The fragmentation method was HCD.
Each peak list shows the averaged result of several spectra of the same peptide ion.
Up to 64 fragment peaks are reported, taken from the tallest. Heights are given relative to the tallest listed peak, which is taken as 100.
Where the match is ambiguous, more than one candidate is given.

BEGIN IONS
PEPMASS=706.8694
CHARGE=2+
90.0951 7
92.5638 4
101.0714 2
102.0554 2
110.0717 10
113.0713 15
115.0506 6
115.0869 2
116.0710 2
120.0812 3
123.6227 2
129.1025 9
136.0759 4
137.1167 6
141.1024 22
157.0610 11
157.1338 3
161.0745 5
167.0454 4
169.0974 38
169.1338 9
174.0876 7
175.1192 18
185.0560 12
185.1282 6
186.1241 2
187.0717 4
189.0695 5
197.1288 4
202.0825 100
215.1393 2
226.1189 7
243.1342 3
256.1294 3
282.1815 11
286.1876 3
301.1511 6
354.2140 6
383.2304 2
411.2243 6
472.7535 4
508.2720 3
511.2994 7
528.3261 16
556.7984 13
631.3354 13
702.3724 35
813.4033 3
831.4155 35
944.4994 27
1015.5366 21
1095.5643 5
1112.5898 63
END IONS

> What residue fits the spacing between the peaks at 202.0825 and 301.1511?
gap=99.0686; residue=valine (V); residue mass=99.0684

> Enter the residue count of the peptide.
13 residues long.

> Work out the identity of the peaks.
y1+ (175.12) | y4+ (528.33) | y5+ (631.34) | y6+ (702.37) | y7+ (831.42) | y8+ (944.50) | y8++ (472.75) | y9+ (1015.54) | y9++ (508.27) | y10+ (1112.59) | y10++ (556.80) | b2+ (202.08) | b3+ (301.15) | y2-NH3+ (286.19) | y4-NH3+ (511.30) | y7-H2O+ (813.40) | y10-NH3+ (1095.56) | b2-NH3+ (185.06) | a2+ (174.09) | int PA-CO (141.10) | int AL-CO (157.13) | int PA (169.10) | int VP-CO (169.13) | int AL (185.13) | int VP (197.13) | int LE-CO (215.14) | int PQ (226.12) | int LE (243.13) | int PAL (282.18) | int PQK (354.21) | int PALE (411.22) | immonium Q (101.07) | immonium E (102.06)

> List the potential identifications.
SNVPALEACPQKR
Posterior probability: 99%

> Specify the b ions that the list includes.
b2 and b3.

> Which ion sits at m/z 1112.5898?
You are looking at y10+ at m/z 1112.5898, which corresponds to the last 10 residues (PALEACPQKR), charge 1+.

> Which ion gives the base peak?
The identity of the m/z 202.0825 peak is b2+: the first 2 residues (SN), charge 1+.

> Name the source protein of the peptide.
Small ribosomal subunit protein uS12 (rpsL, P0A7S3), residues 19 to 31.